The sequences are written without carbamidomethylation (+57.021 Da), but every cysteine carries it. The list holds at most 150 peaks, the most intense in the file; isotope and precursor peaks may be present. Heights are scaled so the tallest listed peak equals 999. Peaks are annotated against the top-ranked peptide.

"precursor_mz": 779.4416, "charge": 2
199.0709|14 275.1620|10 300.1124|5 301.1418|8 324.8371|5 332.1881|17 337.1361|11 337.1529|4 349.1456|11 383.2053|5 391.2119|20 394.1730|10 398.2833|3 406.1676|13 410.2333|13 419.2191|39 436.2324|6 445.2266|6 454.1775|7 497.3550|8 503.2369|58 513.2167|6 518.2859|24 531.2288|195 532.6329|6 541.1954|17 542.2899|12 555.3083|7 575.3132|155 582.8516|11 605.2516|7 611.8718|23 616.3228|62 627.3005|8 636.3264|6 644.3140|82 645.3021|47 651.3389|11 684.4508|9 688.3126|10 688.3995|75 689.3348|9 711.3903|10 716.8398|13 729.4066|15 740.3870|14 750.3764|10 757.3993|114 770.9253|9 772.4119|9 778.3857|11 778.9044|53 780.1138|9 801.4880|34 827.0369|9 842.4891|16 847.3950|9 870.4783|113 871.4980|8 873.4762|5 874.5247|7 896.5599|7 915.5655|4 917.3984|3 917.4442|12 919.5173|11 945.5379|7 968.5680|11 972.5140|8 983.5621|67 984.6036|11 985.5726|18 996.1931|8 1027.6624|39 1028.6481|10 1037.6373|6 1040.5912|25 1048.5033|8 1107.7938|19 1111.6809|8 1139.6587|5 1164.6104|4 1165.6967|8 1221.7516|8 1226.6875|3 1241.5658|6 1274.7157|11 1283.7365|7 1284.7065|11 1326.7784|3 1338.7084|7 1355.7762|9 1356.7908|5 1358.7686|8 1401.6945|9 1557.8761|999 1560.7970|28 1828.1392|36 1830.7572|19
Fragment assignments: 332.1881 = y_4 | 419.2191 = y_5 | 518.2859 = y_6 | 575.3132 = y_7 | 688.3995 = y_8 | 801.4880 = y_9 | 1027.6624 = y_11 | 582.8516 = y_12^2 | 1221.7516 = y_13 | 337.1529 = b_3 | 394.1730 = b_4 | 531.2288 = b_5 | 644.3140 = b_6 | 757.3993 = b_7 | 870.4783 = b_8 | 983.5621 = b_9 | 1040.5912 = b_10 | 1139.6587 = b_11 | 1226.6875 = b_12 | 896.5599 = y_10-H2O | 513.2167 = b_5-H2O | 740.3870 = b_7-NH3 | 503.2369 = a_5 | 729.4066 = a_7 | 842.4891 = a_8 | 770.9253 = p-NH3^2 | 1557.8761 = p | 436.2324 = internal-QGHL
Top candidate: [Gln->pyro-Glu]-QPQGHLLLIGVSGAGK (near certain)
Mass error: +0.8 ppm
Explained intensity: 72%
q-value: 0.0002
Source protein: Cytoplasmic dynein 1 heavy chain 1 (DYNC1H1, Q14204)
Protein positions: 2928-2943
Protein's organism: Homo sapiens
Neutral mass: 1556.869 Da
Order not shown by the fragments: Q1-Q3, G13-K16

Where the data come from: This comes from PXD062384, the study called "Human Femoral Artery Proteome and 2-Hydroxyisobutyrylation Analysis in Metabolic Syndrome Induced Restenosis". Source species: Homo sapiens. The sample was digested using trypsin. Acquired on timsTOF Pro. Note that fragments of known charge are reported as if singly charged.